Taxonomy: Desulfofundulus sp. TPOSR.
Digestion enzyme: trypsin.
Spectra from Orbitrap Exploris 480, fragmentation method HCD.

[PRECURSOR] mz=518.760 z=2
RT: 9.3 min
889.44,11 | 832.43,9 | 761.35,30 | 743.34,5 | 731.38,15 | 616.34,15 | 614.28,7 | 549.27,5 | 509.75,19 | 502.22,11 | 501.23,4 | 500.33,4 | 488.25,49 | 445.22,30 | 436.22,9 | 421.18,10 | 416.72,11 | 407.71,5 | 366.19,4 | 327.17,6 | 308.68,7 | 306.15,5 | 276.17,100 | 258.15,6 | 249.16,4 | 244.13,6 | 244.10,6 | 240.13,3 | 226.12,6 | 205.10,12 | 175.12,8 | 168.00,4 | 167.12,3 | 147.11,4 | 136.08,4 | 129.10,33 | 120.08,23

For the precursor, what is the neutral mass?
Applying (m/z − 1.00728) × 2 yields 1035.505 Da.

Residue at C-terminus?
Arginine (R).

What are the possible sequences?
FGTDKPDTR
Confidence: secure

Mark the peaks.
y2 at 276.17, y4 at 488.25, b7 at 761.35, y8++ at 445.22, imm. F at 120.08, prec-H2O++ at 509.75, y5 at 616.34, y6 at 731.38, b2 at 205.10, y7++ at 416.72, y8 at 889.44, b4 at 421.18, y8-H2O++ at 436.22, y7 at 832.43, y1 at 175.12, y5++ at 308.68, internal DK at 244.13, b7-H2O at 743.34, y7-H2O++ at 407.71, b5 at 549.27, b3 at 306.15, y6++ at 366.19

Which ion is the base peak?
The signal at m/z 276.17 is annotated y2: the last 2 residues (TR), charge 1+.